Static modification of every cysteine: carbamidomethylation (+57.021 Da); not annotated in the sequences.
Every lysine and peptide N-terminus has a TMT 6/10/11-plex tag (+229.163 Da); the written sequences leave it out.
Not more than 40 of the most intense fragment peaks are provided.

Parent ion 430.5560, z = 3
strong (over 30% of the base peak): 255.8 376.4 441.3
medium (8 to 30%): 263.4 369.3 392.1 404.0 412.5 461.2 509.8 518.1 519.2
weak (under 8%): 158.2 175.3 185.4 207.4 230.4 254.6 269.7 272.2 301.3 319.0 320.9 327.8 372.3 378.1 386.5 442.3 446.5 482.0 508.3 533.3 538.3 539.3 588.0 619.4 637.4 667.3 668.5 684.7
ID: SSDSDLSPPR, good
Formula: C50[13C]4H89N14[15N]O21; Calculated mass: 1288.6462 Da; Error: -0.0 ppm; Matched intensity: 40%; Cleavages seen: 4 of 9; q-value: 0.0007; Protein: BUD13 homolog (BUD13, Q9BRD0); Taxon: Homo sapiens; Measured neutral mass: 1288.646 Da
Annotation:
* 175.3 = y1 +R
* 272.2 = y2 +P
* 369.3 = y3 +P
* 404.0 = b2 +SS
* 461.2 = b7 2+
* 509.8 = b8 2+ +P
* 376.4 = a2

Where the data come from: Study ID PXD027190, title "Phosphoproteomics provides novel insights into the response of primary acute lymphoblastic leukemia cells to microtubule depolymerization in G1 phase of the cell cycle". The material is from Homo sapiens. Cleaved with trypsin. For these measurements the instrument was Orbitrap Fusion Lumos. Fragment tolerance: 0.5 m/z.